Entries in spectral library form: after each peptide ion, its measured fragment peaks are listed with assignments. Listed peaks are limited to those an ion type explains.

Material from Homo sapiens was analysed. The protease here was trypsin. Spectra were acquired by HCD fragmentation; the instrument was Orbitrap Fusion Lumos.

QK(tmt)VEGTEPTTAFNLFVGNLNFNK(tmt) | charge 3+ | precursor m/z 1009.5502
120.080 [160] imm F
230.170 [712] tag ion
376.276 [467] y1
490.318 [290] y2
637.386 [164] y3
714.427 [166] b4
751.429 [485] y4
816.914 [174] b13++
864.501 [399] y5
978.557 [173] y6
1001.541 [434] b7
1035.582 [1000] y7
1134.647 [474] y8
Confidence: 99%

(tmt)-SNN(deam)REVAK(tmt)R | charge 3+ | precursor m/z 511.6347
175.119 [162] y1
230.170 [350] tag ion
317.201 [51] b1
351.747 [49] y4++
416.265 [76] y5++
431.246 [46] b2
485.803 [92] y6-NH3++
494.316 [295] y6++
505.631 [1000] precursor-H2O+++
542.826 [72] y7-H2O++
546.273 [225] b3
551.833 [48] y7++
671.369 [79] b8-NH3++
671.874 [87] b8-NH3++ isotope
679.883 [210] b8++
680.384 [217] b8++ isotope
Confidence: 98%

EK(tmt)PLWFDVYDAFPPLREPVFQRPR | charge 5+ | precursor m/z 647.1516
120.081 [291] imm F
136.076 [229] imm Y
159.092 [563] imm W
183.149 [275] PL-CO internal
211.144 [148] PL internal
230.170 [268] tag ion
263.103 [143] FD internal
272.173 [90] y2
279.098 [120] YD internal
350.135 [124] YDA internal
378.167 [73] DVY internal
397.224 [90] PLW internal
428.269 [72] y3
442.266 [107] b5++
449.184 [92] WFD internal
450.266 [177] y7++
469.298 [187] b2-H2O
487.308 [1000] b2
497.957 [261] y12+++
546.980 [74] y13+++
570.659 [183] y14+++
609.002 [169] y15+++
663.355 [359] y16+++
669.447 [99] a4
679.434 [204] b4-H2O
689.390 [72] y11-NH3++
696.380 [122] y17+++
696.711 [189] y17+++ isotope
697.444 [311] b4
697.904 [129] y11++
734.721 [188] y18+++
737.918 [322] y12-NH3++
746.430 [844] y12++
783.741 [155] y19+++
784.078 [270] y19+++ isotope
811.451 [98] y13-NH3++
819.964 [232] y13++
846.970 [132] y14-NH3++
855.487 [363] y14++
865.511 [71] b5-H2O
904.484 [141] y15-NH3++
912.994 [303] y15++
986.016 [149] y16-NH3++
994.526 [394] y16++
1044.059 [91] y17++
1101.575 [132] y18++
Confidence: 99%

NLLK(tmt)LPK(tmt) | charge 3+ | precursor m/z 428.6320
200.139 [492] a2
228.134 [112] b2
230.170 [1000] tag ion
237.168 [53] y2++
324.192 [24] b3-NH3
376.276 [354] y1
472.339 [186] y4++
473.328 [911] y2
528.880 [195] y5++
584.433 [89] LLK(tmt) internal
586.409 [62] y3
681.449 [40] b4-NH3
698.475 [52] b4
Confidence: 99%

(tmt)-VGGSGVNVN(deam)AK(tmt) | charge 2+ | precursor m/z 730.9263
230.170 [1000] tag ion
301.243 [278] a1
329.238 [272] b1
376.275 [280] y1
386.261 [144] b2
443.281 [102] b3
447.313 [907] y2
502.316 [51] a4
530.312 [98] b4
562.341 [180] y3
587.335 [148] b5
658.404 [120] a6
661.408 [75] y4
686.403 [134] b6
721.922 [105] precursor-H2O++
722.423 [106] precursor-H2O++ isotope
775.450 [179] y5
800.451 [169] b7
899.512 [141] b8
931.540 [78] y7
997.513 [52] b9-NH3
1014.539 [664] b9
1018.568 [55] y8
1075.585 [100] y9
1085.572 [98] b10
1132.615 [390] y10
Confidence: 99%